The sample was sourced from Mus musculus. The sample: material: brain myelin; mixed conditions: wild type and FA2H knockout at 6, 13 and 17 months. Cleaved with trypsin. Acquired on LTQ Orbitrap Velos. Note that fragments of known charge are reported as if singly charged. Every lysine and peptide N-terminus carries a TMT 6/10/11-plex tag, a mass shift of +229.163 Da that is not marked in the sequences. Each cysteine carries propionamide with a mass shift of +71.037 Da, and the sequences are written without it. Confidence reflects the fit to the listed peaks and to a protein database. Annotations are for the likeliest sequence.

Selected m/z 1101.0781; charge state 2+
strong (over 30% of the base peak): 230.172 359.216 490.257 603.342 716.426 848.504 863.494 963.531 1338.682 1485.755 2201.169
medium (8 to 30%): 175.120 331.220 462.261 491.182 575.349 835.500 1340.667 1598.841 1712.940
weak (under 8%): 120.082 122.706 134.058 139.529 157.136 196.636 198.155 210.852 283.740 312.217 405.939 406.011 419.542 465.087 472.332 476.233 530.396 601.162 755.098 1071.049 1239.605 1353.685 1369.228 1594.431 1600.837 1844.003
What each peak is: 120.082 (imm. F), 175.120 (y1), 230.172 (whole tag), 331.220 (a1), 359.216 (b1), 462.261 (a2), 472.332 (y4), 490.257 (b2), 491.182 (int(PYDD)), 575.349 (a3), 603.342 (b3), 716.426 (b4), 835.500 (a5), 848.504 (y7), 863.494 (b5), 963.531 (y8), 1338.682 (y11), 1353.685 (b9), 1485.755 (y12), 1598.841 (y13), 2201.169 (prec)
Plausible peptides:
- EMLLFPYDDFQTAILR (secure, 99%)
Error: -1.1 ppm | Intensity explained: 86% | Bond coverage: 9 of 15 | Protein match: Dedicator of cytokinesis protein 9 (Dock9, Q8BIK4) | Location: 83-98 | Species: Mus musculus | Residues the ladder does not order: P6-D8, F10-T12, A13-L15